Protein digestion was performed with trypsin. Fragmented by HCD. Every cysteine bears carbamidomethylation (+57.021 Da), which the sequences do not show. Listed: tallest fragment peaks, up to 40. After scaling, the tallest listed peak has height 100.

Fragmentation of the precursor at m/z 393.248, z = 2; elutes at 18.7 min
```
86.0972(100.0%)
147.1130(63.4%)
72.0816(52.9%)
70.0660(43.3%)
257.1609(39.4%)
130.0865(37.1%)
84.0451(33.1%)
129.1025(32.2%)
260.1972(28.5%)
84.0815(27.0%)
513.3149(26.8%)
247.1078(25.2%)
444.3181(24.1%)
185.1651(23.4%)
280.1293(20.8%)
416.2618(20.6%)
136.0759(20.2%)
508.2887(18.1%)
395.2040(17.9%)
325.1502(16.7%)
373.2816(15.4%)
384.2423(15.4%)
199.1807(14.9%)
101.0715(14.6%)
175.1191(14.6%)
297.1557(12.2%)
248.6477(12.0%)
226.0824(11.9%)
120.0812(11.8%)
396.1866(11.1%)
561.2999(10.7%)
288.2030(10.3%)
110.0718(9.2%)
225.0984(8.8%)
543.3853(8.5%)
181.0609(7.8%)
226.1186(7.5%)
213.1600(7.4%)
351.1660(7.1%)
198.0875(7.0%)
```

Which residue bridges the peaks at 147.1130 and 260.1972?
Gap: 113.0842 | Match: leucine or isoleucine (L/I) | Residue mass: 113.0841

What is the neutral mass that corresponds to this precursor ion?
Take the m/z, subtract 1.00728, multiply what remains by 2, and you get 784.481 Da.

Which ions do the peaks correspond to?
Imm-V 72.0816, Imm-Q-NH3 84.0451, Imm-K-NH3 84.0815, Imm-L/I 86.0972, a1 101.0715, y1-H2O 129.1025, y1-NH3 130.0865, y1 147.1130, b2-H2O 225.0984, b2-NH3 226.0824, y2 260.1972, b3-NH3 325.1502, y3 373.2816, precursor-H2O^2 384.2423, b4-H2O 395.2040, b4-NH3 396.1866, y4 444.3181, b5-H2O 508.2887, y5 543.3853

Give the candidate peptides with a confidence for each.
1. QNVALIK, probability 0.99

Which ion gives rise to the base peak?
The annotation at m/z 86.0972 is Imm-L/I, which stands for the immonium ion of leucine or isoleucine.